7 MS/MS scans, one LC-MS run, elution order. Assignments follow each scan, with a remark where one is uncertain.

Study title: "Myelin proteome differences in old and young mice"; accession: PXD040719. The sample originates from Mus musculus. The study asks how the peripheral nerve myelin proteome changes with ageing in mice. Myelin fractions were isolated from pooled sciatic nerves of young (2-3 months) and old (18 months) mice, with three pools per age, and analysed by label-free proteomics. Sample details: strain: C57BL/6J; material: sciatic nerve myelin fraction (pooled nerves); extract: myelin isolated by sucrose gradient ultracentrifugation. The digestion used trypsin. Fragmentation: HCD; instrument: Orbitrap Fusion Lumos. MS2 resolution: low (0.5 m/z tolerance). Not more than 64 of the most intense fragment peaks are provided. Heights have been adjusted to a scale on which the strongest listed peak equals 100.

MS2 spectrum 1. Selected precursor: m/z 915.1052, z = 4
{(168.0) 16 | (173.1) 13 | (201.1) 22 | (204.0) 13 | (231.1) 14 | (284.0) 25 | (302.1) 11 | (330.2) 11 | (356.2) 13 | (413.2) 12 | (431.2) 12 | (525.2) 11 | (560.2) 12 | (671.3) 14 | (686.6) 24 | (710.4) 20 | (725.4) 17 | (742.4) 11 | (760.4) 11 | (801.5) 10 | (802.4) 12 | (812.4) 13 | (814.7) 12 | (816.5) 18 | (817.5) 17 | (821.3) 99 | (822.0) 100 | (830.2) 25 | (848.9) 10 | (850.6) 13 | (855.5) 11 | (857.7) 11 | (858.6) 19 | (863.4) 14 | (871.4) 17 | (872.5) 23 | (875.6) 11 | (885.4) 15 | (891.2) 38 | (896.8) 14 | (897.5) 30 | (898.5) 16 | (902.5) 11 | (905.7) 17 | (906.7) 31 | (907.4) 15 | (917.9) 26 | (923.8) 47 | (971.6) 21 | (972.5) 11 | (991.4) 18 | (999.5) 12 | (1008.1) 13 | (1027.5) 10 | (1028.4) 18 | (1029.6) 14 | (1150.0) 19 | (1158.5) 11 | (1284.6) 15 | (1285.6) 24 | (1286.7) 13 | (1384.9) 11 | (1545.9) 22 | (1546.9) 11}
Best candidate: unknown

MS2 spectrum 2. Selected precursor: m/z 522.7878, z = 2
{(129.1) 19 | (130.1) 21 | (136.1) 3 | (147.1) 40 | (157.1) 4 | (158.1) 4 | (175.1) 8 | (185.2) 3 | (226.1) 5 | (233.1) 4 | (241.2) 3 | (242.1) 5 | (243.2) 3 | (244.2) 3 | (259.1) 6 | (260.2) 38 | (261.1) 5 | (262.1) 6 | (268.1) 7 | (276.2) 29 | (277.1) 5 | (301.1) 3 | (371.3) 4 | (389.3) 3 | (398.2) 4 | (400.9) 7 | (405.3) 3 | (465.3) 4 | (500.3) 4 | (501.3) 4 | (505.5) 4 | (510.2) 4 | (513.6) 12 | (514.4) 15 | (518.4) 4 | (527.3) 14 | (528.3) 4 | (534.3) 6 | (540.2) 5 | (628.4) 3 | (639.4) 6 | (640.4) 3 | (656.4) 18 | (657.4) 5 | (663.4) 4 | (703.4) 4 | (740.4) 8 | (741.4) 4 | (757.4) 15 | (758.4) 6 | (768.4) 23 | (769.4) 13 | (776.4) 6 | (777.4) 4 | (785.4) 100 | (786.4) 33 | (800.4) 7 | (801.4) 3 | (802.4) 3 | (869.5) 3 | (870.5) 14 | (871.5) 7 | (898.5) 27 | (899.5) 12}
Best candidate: RQLEEEIK, 85%
PTMs: none | Theoretical neutral mass: 1043.5611 Da
Fragment matches:
{(129.1) 19 y1-H2O or a1 | (130.1) 21 y1-NH3 | (136.1) 3 ? | (147.1) 40 y1 | (157.1) 4 ? | (158.1) 4 ? | (175.1) 8 ? | (185.2) 3 ? | (226.1) 5 ? | (233.1) 4 ? | (241.2) 3 ? | (242.1) 5 ? | (243.2) 3 ? | (244.2) 3 ? | (259.1) 6 ? | (260.2) 38 y2 | (261.1) 5 ? | (262.1) 6 ? | (268.1) 7 b2-NH3 | (276.2) 29 ? | (277.1) 5 ? | (301.1) 3 ? | (371.3) 4 y3-H2O | (389.3) 3 y3 | (398.2) 4 b3 | (400.9) 7 ? | (405.3) 3 ? | (465.3) 4 ? | (500.3) 4 y4-H2O | (501.3) 4 y4-NH3 | (505.5) 4 ? | (510.2) 4 b4-NH3 | (513.6) 12 precursor-H2O 2+ | (514.4) 15 ? | (518.4) 4 y4 | (527.3) 14 b4 | (528.3) 4 b4 13C | (534.3) 6 ? | (540.2) 5 ? | (628.4) 3 ? | (639.4) 6 b5-NH3 | (640.4) 3 b5-NH3 13C | (656.4) 18 b5 | (657.4) 5 b5 13C | (663.4) 4 ? | (703.4) 4 ? | (740.4) 8 ? | (741.4) 4 ? | (757.4) 15 a6 | (758.4) 6 ? | (768.4) 23 b6-NH3 | (769.4) 13 b6-NH3 13C | (776.4) 6 ? | (777.4) 4 ? | (785.4) 100 b6 | (786.4) 33 b6 13C | (800.4) 7 ? | (801.4) 3 ? | (802.4) 3 ? | (869.5) 3 ? | (870.5) 14 a7 or y7-H2O | (871.5) 7 ? | (898.5) 27 b7 | (899.5) 12 b7 13C}

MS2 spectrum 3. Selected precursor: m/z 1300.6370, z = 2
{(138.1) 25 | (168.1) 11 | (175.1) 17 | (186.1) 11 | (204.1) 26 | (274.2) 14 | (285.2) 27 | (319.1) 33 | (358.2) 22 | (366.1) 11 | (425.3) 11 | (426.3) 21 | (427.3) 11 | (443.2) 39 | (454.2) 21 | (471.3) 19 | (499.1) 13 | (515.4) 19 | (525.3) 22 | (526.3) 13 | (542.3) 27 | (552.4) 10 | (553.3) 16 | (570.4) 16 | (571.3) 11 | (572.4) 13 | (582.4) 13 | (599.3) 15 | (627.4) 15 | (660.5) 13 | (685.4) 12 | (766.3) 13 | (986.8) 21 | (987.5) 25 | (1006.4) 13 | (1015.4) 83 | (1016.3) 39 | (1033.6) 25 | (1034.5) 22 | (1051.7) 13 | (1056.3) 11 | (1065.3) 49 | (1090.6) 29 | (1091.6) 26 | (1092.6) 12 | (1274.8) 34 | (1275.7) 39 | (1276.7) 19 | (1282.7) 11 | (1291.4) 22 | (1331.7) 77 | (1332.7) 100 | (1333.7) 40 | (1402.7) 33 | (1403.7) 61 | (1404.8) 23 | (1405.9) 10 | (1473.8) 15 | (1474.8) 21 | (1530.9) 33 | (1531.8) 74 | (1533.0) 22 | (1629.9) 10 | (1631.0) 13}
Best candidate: not identified

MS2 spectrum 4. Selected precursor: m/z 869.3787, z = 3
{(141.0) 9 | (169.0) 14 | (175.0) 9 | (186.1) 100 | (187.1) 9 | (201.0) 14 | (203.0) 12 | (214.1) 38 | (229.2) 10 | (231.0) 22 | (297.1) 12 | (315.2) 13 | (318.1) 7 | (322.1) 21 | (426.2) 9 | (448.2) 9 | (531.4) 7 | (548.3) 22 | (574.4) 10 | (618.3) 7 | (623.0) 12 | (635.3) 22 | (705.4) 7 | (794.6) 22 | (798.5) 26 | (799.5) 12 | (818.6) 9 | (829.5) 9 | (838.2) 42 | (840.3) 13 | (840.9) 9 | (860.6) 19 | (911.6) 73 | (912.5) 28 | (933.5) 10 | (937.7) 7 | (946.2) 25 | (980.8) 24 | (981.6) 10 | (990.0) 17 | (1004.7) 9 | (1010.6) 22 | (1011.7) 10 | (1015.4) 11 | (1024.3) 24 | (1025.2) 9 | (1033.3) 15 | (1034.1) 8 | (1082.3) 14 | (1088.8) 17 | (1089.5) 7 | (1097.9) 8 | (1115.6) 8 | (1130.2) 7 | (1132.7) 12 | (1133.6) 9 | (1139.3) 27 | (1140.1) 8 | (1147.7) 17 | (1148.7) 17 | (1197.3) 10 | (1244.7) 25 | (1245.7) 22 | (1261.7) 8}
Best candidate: NVTESSS[Phospho]FSGGDNPHVLYSPEFR, 55% or NVTESS[Phospho]SFSGGDNPHVLYSPEFR, 25% or NVTES[Phospho]SSFSGGDNPHVLYSPEFR, 15%
Fragment matches (best match):
{(141.0) 9 ? | (169.0) 14 ? | (175.0) 9 y1 | (186.1) 100 a2 | (187.1) 9 ? | (201.0) 14 ? | (203.0) 12 ? | (214.1) 38 b2 | (229.2) 10 ? | (231.0) 22 ? | (297.1) 12 b3-H2O | (315.2) 13 b3 | (318.1) 7 y5 2+ | (322.1) 21 y2 | (426.2) 9 b4-H2O | (448.2) 9 ? | (531.4) 7 ? | (548.3) 22 y4 | (574.4) 10 y9 2+ | (618.3) 7 ? | (623.0) 12 y10 2+ | (635.3) 22 y5 | (705.4) 7 ? | (794.6) 22 y14 2+ | (798.5) 26 y6 | (799.5) 12 y6 13C | (818.6) 9 ? | (829.5) 9 ? | (838.2) 42 y15 2+ | (840.3) 13 ? | (840.9) 9 ? | (860.6) 19 ? | (911.6) 73 y7 or y16 2+ | (912.5) 28 ? | (933.5) 10 ? | (937.7) 7 b18-H3PO4 2+ | (946.2) 25 y17-H3PO4 2+ | (980.8) 24 ? | (981.6) 10 ? | (990.0) 17 ? | (1004.7) 9 ? | (1010.6) 22 y8 | (1011.7) 10 y8 13C | (1015.4) 11 ? | (1024.3) 24 ? | (1025.2) 9 ? | (1033.3) 15 y19-H3PO4 2+ | (1034.1) 8 ? | (1082.3) 14 y19 2+ | (1088.8) 17 ? | (1089.5) 7 ? | (1097.9) 8 ? | (1115.6) 8 b11-H2O | (1130.2) 7 ? | (1132.7) 12 ? | (1133.6) 9 ? | (1139.3) 27 ? | (1140.1) 8 ? | (1147.7) 17 y9 | (1148.7) 17 ? | (1197.3) 10 y21 2+ | (1244.7) 25 y10 | (1245.7) 22 y10 13C | (1261.7) 8 ?}

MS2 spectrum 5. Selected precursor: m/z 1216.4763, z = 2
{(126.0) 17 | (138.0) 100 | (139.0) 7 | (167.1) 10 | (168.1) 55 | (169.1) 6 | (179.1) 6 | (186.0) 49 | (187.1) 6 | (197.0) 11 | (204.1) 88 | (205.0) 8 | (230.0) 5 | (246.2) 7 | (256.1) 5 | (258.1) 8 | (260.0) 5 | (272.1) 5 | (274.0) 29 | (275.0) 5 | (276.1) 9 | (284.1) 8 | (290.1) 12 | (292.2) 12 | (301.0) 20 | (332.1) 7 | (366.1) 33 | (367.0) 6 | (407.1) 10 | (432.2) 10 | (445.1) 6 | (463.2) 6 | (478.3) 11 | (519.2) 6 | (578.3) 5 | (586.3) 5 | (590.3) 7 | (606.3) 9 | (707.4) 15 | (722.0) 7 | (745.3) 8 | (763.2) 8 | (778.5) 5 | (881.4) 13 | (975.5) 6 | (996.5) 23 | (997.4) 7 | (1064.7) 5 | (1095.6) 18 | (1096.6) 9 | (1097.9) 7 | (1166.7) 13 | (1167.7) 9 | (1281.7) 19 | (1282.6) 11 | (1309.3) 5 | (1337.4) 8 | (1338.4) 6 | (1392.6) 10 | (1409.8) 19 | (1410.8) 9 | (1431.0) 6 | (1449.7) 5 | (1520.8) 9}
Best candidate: NADMSEDMQQDAVDCATQAMEK as its M+1 isotope, 75% or NADMSEDMQ[Deamidated]QDAVDCATQAMEK, 10%
Fragment matches (best match):
{(126.0) 17 ? | (138.0) 100 ? | (139.0) 7 ? | (167.1) 10 ? | (168.1) 55 b2-H2O | (169.1) 6 ? | (179.1) 6 ? | (186.0) 49 b2 | (187.1) 6 ? | (197.0) 11 ? | (204.1) 88 ? | (205.0) 8 ? | (230.0) 5 ? | (246.2) 7 ? | (256.1) 5 ? | (258.1) 8 y2-H2O | (260.0) 5 ? | (272.1) 5 ? | (274.0) 29 ? | (275.0) 5 ? | (276.1) 9 y2 | (284.1) 8 b3-NH3 | (290.1) 12 ? | (292.2) 12 ? | (301.0) 20 b3 | (332.1) 7 ? | (366.1) 33 ? | (367.0) 6 ? | (407.1) 10 y3 | (432.2) 10 b4 | (445.1) 6 ? | (463.2) 6 ? | (478.3) 11 y4 | (519.2) 6 b5 | (578.3) 5 ? | (586.3) 5 ? | (590.3) 7 ? | (606.3) 9 y5 | (707.4) 15 y6 | (722.0) 7 ? | (745.3) 8 b7-H2O | (763.2) 8 b7 | (778.5) 5 y7 | (881.4) 13 y8 | (975.5) 6 ? | (996.5) 23 y9 | (997.4) 7 y9 13C | (1064.7) 5 ? | (1095.6) 18 y10 | (1096.6) 9 y10 13C | (1097.9) 7 ? | (1166.7) 13 y11 | (1167.7) 9 y11 13C | (1281.7) 19 y12 | (1282.6) 11 y12 13C | (1309.3) 5 ? | (1337.4) 8 ? | (1338.4) 6 ? | (1392.6) 10 y13-NH3 | (1409.8) 19 y13 | (1410.8) 9 y13 13C | (1431.0) 6 ? | (1449.7) 5 ? | (1520.8) 9 y14-NH3}

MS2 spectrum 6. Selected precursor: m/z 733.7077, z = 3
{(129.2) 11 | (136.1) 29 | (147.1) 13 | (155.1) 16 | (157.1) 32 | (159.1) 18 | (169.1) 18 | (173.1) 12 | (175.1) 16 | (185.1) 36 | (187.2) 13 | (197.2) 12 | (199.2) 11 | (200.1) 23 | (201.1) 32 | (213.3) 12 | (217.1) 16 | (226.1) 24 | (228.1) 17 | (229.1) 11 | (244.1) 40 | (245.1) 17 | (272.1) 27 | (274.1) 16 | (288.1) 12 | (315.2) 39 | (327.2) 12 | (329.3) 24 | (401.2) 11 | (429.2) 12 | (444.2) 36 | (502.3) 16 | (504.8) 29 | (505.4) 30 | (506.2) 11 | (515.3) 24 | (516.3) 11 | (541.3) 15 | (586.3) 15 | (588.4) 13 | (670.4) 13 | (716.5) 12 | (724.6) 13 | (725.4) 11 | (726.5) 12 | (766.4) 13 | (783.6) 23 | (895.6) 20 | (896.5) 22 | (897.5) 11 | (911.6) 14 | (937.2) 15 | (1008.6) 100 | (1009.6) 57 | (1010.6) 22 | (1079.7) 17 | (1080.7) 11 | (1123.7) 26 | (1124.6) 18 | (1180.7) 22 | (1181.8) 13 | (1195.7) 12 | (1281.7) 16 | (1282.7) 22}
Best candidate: [Carbamyl]-AEAEAATGAGFTAPQIELVGPR, 45% or [Carbamyl]-AEAEAATGAGFTAPQLELVGPR, 45%
Fragment matches (best match):
{(129.2) 11 ? | (136.1) 29 ? | (147.1) 13 ? | (155.1) 16 ? | (157.1) 32 y1-H2O | (159.1) 18 ? | (169.1) 18 ? | (173.1) 12 ? | (175.1) 16 y1 | (185.1) 36 ? | (187.2) 13 ? | (197.2) 12 ? | (199.2) 11 ? | (200.1) 23 ? | (201.1) 32 ? | (213.3) 12 ? | (217.1) 16 ? | (226.1) 24 b2-H2O | (228.1) 17 ? | (229.1) 11 ? | (244.1) 40 b2 | (245.1) 17 ? | (272.1) 27 y2 | (274.1) 16 ? | (288.1) 12 ? | (315.2) 39 b3 | (327.2) 12 ? | (329.3) 24 y3 | (401.2) 11 ? | (429.2) 12 ? | (444.2) 36 b4 | (502.3) 16 ? | (504.8) 29 ? | (505.4) 30 ? | (506.2) 11 ? | (515.3) 24 b5 | (516.3) 11 ? | (541.3) 15 y5 | (586.3) 15 b6 | (588.4) 13 ? | (670.4) 13 y6 | (716.5) 12 ? | (724.6) 13 ? | (725.4) 11 ? | (726.5) 12 ? | (766.4) 13 ? | (783.6) 23 y7 | (895.6) 20 ? | (896.5) 22 ? | (897.5) 11 ? | (911.6) 14 y8 | (937.2) 15 ? | (1008.6) 100 y9 | (1009.6) 57 y9 13C | (1010.6) 22 ? | (1079.7) 17 y10 | (1080.7) 11 y10 13C | (1123.7) 26 ? | (1124.6) 18 ? | (1180.7) 22 y11 | (1181.8) 13 y11 13C | (1195.7) 12 ? | (1281.7) 16 ? | (1282.7) 22 ?}

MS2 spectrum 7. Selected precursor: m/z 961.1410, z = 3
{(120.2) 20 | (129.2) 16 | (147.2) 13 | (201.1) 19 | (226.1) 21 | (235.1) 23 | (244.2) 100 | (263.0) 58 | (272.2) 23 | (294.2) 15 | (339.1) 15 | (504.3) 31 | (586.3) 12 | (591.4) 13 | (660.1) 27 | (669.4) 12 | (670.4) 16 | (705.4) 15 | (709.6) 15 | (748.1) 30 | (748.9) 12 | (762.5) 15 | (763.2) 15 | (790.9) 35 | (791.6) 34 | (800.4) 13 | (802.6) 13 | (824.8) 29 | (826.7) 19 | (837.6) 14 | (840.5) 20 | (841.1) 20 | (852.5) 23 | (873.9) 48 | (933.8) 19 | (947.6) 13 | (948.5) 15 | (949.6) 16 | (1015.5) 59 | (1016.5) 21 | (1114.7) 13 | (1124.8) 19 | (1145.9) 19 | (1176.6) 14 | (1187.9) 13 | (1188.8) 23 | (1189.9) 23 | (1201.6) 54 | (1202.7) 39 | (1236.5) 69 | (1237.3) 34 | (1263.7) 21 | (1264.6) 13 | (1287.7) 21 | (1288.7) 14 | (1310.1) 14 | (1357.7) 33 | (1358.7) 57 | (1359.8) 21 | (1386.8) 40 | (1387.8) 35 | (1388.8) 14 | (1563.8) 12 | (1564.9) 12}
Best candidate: FDFPDELRPAVVHGVWYFNSPYPK as its M+1 isotope, 70%
Fragment matches:
{(120.2) 20 immonium F | (129.2) 16 y1-H2O | (147.2) 13 y1 | (201.1) 19 ? | (226.1) 21 y2-H2O | (235.1) 23 a2 | (244.2) 100 y2 | (263.0) 58 b2 | (272.2) 23 ? | (294.2) 15 ? | (339.1) 15 ? | (504.3) 31 y4 | (586.3) 12 ? | (591.4) 13 y5 | (660.1) 27 ? | (669.4) 12 ? | (670.4) 16 ? | (705.4) 15 y6 | (709.6) 15 ? | (748.1) 30 y12 2+ | (748.9) 12 ? | (762.5) 15 b13 2+ | (763.2) 15 ? | (790.9) 35 b14 2+ | (791.6) 34 ? | (800.4) 13 ? | (802.6) 13 ? | (824.8) 29 y21 3+ | (826.7) 19 ? | (837.6) 14 ? | (840.5) 20 b15 2+ | (841.1) 20 ? | (852.5) 23 y7 | (873.9) 48 ? | (933.8) 19 b16 2+ | (947.6) 13 ? | (948.5) 15 ? | (949.6) 16 ? | (1015.5) 59 y8 | (1016.5) 21 y8 13C | (1114.7) 13 ? | (1124.8) 19 ? | (1145.9) 19 b19 2+ | (1176.6) 14 ? | (1187.9) 13 y20 2+ | (1188.8) 23 ? | (1189.9) 23 ? | (1201.6) 54 y9 | (1202.7) 39 y9 13C | (1236.5) 69 y21 2+ | (1237.3) 34 ? | (1263.7) 21 ? | (1264.6) 13 ? | (1287.7) 21 b11 | (1288.7) 14 b11 13C | (1310.1) 14 y22 2+ or b22-H2O 2+ | (1357.7) 33 y11 | (1358.7) 57 ? | (1359.8) 21 ? | (1386.8) 40 b12 | (1387.8) 35 b12 13C | (1388.8) 14 ? | (1563.8) 12 ? | (1564.9) 12 ?}